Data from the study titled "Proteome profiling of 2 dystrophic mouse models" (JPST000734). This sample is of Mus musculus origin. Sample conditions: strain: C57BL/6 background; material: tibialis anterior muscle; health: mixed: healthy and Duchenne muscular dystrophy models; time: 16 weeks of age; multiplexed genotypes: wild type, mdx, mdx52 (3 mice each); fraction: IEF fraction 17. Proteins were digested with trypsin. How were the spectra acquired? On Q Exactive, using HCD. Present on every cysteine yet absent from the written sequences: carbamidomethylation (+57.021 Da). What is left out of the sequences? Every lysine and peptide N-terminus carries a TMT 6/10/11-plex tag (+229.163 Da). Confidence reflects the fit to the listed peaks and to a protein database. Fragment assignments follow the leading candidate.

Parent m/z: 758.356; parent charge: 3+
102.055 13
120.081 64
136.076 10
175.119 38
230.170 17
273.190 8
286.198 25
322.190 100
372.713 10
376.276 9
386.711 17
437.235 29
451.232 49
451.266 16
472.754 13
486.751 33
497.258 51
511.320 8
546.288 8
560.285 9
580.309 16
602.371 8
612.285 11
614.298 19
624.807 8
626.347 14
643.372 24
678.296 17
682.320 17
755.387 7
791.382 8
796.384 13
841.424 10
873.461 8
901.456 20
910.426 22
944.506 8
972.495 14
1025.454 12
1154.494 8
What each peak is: 175.119: y1; 451.266: y3; 580.309: y4; 796.384: y6; 910.426: y7; 1025.454: y8; 1154.494: y9; 643.372: b4; 322.190: b4 2+; 386.711: b5 2+; 901.456: b6; 451.232: b6 2+; 972.495: b7; 486.751: b7 2+; 560.285: b8 2+; 624.807: b9 2+; 682.320: b10 2+; 678.296: y11-NH3 2+; 511.320: b3-NH3; 626.347: b4-NH3; 755.387: b5-NH3; 873.461: a6; 944.506: a7; 102.055: imm(E); 120.081: imm(F); 136.076: imm(Y); 230.170: whole tag
Best candidate: RAADEEAFEDNSEEYIR, secure
PTMs: only the fixed ones | Chemical formula: C93[13C]4H146N25[15N]O37 | Calculated mass: 2272.0447 Da | Explained intensity: 74% | Backbone bonds with an ion: 11 of 16 | Taxon: Mus musculus | Precursor neutral mass: 2272.046 Da | Cleavage: one end was not made by the enzyme